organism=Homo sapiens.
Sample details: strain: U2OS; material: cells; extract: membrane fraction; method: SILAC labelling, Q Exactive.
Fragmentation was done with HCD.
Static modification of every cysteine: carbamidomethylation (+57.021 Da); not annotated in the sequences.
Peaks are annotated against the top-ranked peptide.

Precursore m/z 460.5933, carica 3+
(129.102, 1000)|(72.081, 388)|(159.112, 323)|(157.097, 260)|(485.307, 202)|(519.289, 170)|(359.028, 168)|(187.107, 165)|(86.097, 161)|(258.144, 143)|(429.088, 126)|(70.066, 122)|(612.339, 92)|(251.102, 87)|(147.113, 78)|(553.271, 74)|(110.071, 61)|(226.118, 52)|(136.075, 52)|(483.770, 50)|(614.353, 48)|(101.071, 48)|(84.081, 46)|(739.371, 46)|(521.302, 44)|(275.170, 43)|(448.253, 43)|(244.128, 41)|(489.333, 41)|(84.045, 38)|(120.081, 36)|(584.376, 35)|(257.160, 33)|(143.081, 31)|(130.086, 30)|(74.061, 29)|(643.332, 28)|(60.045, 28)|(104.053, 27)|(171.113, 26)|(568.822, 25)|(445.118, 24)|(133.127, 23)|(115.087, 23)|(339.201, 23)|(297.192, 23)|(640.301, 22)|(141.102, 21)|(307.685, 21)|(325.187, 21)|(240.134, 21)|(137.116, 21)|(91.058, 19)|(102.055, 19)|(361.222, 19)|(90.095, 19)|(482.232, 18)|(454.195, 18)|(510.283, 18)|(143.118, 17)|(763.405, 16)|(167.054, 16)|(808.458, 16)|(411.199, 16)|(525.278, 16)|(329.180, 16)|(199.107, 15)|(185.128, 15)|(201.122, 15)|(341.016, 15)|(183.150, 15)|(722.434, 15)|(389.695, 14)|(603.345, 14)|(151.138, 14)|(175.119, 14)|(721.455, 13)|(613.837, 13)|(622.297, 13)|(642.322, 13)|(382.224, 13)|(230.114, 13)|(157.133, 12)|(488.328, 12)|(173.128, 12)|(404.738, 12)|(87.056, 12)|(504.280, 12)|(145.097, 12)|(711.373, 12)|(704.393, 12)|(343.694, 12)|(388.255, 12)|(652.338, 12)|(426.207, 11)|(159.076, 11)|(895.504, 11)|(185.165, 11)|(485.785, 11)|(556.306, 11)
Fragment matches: y1 +K (147.113), y1(2+) (74.061), y2 +Q (275.170), y3 +I (388.255), y4 +P (485.307), y5 +V (584.376), y6(2+) +H (361.222), y7 +S (808.458), y7(2+) (404.738), y8 +S (895.504), y8(2+) (448.253), y9(2+) +A (483.770), y10(2+) +A (519.289), y11(2+) +V (568.822), y12(2+) +S (612.339), b2 +GV (157.097), b3 +S (244.128), y1-NH3 (130.086), y2-H2O (257.160), y2-NH3 (258.144), y10-H2O(2+) (510.283), b3-H2O (226.118), b4-H2O (325.187), b9-H2O(2+) (389.695), a2 (129.102), internal AA-CO (115.087), internal AA (143.081), internal VA-CO (143.118), internal AS (159.076), internal VS-CO (159.112), internal VA (171.113), internal VS (187.107), internal AAS (230.114), internal SVAA (329.180), internal PIQ (339.201), internal SSHV (411.199), S immonium (60.045), P immonium (70.066), V immonium (72.081), Q-NH3 immonium (84.045), K-NH3 immonium (84.081), L/I immonium (86.097), Q immonium (101.071), H immonium (110.071)
Leading candidate: GVSVAASSHVPIQK
Confidence in the match: 99%
Modifications: none; Molecular formula: C60H102N18O19; Theoretical neutral mass: 1378.7569 Da; Precursor mass error: +0.9 ppm; Backbone bonds with an ion: 12 of 13; From protein: Cullin-4B (CUL4B, Q13620); Protein positions: 104-117; Protein's organism: Homo sapiens; Order taken from the database: G1-V2